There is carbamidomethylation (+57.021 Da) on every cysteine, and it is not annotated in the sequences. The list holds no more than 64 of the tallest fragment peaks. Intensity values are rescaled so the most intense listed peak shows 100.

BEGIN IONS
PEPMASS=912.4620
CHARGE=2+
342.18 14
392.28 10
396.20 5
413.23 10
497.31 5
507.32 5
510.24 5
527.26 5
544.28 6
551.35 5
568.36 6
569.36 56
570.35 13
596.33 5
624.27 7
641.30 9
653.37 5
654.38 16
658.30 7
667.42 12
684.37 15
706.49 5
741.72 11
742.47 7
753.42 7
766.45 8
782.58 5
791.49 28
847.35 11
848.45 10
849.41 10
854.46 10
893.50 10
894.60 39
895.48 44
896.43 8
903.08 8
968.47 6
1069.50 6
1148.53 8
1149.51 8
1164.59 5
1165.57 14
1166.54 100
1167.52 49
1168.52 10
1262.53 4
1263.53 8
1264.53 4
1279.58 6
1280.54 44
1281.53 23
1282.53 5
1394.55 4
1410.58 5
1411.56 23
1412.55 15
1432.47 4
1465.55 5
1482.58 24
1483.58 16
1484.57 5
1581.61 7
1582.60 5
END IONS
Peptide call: NQVAMNPTNTVFDAK(+8.01)R(+10.01)
Estimated confidence: 99%
Formula: C64[13C]12H124N18[15N]6O25S
Error: -1.1 ppm
Intensity explained: 56%
Bond coverage: 12 of 15
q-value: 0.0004
Source protein: Heat shock cognate 71 kDa protein (HSPA8, P11142)
Species: Homo sapiens
Observed mass: 1822.909 Da
Identified fragments: y3 = 392.28 | y4 = 507.32 | y5 = 654.38 | y6 = 753.42 | y7 = 854.46 | y8 = 968.47 | y9 = 1069.50 | y10 = 1166.54 | y11 = 1280.54 | y12 = 1411.56 | y12 2+ = 706.49 | y13 = 1482.58 | y13 2+ = 741.72 | y14 2+ = 791.49 | b3 = 342.18 | b4 = 413.23 | b5 = 544.28 | b6 = 658.30 | y10-H2O = 1148.53 | y10-NH3 = 1149.51 | y11-NH3 = 1263.53 | b4-NH3 = 396.20 | b5-NH3 = 527.26 | b6-NH3 = 641.30 | y10 13C = 1167.52 | y11-NH3 13C = 1264.53 | y11 13C = 1281.53 | y12 13C = 1412.55 | y13 13C = 1483.58

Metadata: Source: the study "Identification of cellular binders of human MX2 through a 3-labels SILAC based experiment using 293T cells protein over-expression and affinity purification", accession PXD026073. Material from Homo sapiens was analysed. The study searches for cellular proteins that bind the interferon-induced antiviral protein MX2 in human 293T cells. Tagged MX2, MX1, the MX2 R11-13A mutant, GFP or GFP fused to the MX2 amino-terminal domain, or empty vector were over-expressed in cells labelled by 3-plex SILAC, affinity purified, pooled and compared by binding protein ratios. The sample: strain: 293T; material: cell lysate; extract: streptavidin affinity purification. The protease here was trypsin. Instrument = LTQ Orbitrap Velos. Fragment m/z values are accurate only to about 0.5.